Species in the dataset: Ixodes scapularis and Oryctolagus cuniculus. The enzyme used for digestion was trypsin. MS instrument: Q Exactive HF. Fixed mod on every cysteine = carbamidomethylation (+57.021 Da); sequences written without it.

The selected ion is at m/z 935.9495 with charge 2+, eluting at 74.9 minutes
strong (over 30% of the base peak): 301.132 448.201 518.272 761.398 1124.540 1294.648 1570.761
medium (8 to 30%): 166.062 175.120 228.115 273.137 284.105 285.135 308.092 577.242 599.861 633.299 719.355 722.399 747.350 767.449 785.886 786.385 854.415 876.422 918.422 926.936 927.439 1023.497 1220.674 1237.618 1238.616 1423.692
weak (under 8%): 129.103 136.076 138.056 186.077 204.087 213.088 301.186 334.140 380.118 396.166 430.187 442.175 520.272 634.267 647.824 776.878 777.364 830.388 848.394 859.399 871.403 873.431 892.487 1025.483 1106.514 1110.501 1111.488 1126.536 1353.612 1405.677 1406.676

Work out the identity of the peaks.
mz,ion
175.120,y_1 +R
518.272,y_5
633.299,y_6 +D
761.398,y_7 +K
876.422,y_8 +D
1023.497,y_9 +F
1124.540,y_10 +T
1237.618,y_11 +L
1294.648,y_12 +G
647.824,y_12++
1423.692,y_13 +E
1570.761,y_14 +F
785.886,y_14++
854.415,y_15++ +H
301.132,b_2 +YH
448.201,b_3 +F
577.242,b_4 +E
634.267,b_5 +G
747.350,b_6 +L
848.394,b_7 +T
1110.501,b_9 +FD
1353.612,b_11 +KD
859.399,y_8-NH3
1405.677,y_13-H2O
1406.676,y_13-NH3
776.878,y_14-H2O++
777.364,y_14-NH3++
430.187,b_3-H2O
830.388,b_7-H2O
273.137,a_2
719.355,a_6
926.936,precursor-H2O++
927.439,precursor-NH3++
285.135,int HF
334.140,int FEG
136.076,immonium Y
786.385,y_14++ M+1
1238.616,y_11 M+1

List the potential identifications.
YHFEGLTFDKDGNTAR 0.99

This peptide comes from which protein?
Putative vitellogenin-b (A0A4D5RKK6, Ixodes scapularis), residues 225 to 240; the same sequence is also encoded elsewhere (other genes: 2).

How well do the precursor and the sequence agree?
m/z (calc) = 935.9396; error = +10.6 ppm.

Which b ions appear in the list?
b2, b3, b4, b5, b6, b7, b9 and b11.

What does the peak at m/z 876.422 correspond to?
The ion observed at m/z 876.422 is y_8. It represents the last 8 residues (DKDGNTAR), charge 1+.